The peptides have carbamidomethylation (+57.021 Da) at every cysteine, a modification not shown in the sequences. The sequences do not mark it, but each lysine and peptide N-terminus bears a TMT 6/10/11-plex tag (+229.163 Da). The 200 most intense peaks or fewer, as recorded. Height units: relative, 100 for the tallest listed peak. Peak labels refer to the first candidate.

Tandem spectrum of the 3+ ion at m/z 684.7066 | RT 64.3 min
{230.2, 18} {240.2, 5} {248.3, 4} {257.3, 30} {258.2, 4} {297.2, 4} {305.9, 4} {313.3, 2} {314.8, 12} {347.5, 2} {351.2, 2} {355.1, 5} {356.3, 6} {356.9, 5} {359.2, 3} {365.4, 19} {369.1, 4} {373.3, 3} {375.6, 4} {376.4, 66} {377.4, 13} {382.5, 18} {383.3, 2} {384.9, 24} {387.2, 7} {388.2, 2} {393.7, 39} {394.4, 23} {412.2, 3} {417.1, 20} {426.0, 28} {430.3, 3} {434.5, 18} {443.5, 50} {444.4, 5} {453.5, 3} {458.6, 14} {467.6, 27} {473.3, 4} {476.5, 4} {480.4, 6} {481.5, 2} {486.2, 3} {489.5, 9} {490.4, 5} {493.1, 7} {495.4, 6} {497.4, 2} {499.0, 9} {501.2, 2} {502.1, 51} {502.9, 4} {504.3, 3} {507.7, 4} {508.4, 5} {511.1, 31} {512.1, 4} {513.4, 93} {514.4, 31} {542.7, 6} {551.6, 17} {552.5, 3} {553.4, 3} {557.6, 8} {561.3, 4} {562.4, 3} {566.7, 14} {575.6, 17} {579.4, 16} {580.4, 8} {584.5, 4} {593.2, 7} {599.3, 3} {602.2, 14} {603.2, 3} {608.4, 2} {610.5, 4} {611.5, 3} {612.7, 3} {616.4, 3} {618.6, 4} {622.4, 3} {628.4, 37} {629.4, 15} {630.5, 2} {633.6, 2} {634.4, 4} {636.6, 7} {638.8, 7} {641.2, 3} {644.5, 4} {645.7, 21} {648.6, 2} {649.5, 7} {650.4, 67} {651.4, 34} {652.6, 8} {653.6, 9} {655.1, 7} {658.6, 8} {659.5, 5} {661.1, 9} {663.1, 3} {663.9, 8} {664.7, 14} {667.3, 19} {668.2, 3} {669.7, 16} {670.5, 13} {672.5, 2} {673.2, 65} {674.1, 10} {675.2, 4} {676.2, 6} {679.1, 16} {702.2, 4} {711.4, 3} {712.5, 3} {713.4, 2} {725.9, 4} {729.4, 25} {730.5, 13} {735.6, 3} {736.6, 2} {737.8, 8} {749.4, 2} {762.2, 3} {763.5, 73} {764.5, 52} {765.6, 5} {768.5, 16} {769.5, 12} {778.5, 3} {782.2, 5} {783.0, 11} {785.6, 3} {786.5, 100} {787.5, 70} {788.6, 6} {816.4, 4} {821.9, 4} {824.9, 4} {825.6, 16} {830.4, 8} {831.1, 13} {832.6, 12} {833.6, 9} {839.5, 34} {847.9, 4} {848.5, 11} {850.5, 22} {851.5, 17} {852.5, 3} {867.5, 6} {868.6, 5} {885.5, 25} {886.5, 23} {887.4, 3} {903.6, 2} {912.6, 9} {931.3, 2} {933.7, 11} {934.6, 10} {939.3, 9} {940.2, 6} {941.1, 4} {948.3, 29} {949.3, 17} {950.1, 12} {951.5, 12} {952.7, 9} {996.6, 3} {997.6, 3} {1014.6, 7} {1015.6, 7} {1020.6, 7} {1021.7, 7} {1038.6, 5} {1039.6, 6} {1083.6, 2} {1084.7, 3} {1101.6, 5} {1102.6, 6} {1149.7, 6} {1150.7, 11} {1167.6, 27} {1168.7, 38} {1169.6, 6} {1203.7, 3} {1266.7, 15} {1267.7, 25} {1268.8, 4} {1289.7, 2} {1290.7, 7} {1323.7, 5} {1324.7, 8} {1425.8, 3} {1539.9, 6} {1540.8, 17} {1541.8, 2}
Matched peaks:
376.4  y1 +K
513.4  y2 +H
257.3  y2(2+)
628.4  y3 +D
314.8  y3(2+)
729.4  y4 +T
786.5  y5 +G
393.7  y5(2+)
885.5  y6 +V
443.5  y6(2+)
1014.6  y7 +E
1101.6  y8 +S
551.6  y8(2+)
1289.7  y10 +ST
645.7  y10(2+)
579.4  b3 +YSV
650.4  b4 +A
763.5  b5 +I
850.5  b6 +S
951.5  b7 +T
1038.6  b8 +S
1167.6  b9 +E
1266.7  b10 +V
1323.7  b11 +G
1539.9  b13 +TD
711.4  y4-H2O
768.5  y5-H2O
499.0  y7-H2O(2+)
832.6  b6-H2O
511.1  b8-H2O(2+)
575.6  b9-H2O(2+)
653.6  b11-H2O(2+)
365.4  y4(2+) or a1
679.1  p-H2O(3+)
377.4  y1+i
514.4  y2+i
629.4  y3+i
651.4  b4+i
730.5  y4+i
952.7  b7+i
Assignment: YSVAISTSEVGTDHK, probability 0.99
Theoretical neutral mass: 2051.0941 Da
Error: +1.9 ppm
Intensity explained: 43%
Backbone bonds with an ion: 12 of 14
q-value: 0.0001
Source protein: Protein TASOR (TASOR, Q9UK61)
Location: 854-868
Protein's organism: Homo sapiens
Precursor neutral mass: 2051.098 Da
Residues whose order the peaks leave open: Y1-V3

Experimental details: The biological material was derived from Homo sapiens. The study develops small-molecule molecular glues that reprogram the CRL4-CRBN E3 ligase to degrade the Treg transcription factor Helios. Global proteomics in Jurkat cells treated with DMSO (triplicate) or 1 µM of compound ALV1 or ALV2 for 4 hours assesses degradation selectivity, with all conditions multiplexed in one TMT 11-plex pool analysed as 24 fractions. Proteolytic enzyme: trypsin. Fragment spectra were generated by CID and measured on Orbitrap Fusion Lumos. Expect fragment mass errors of up to 0.5 m/z.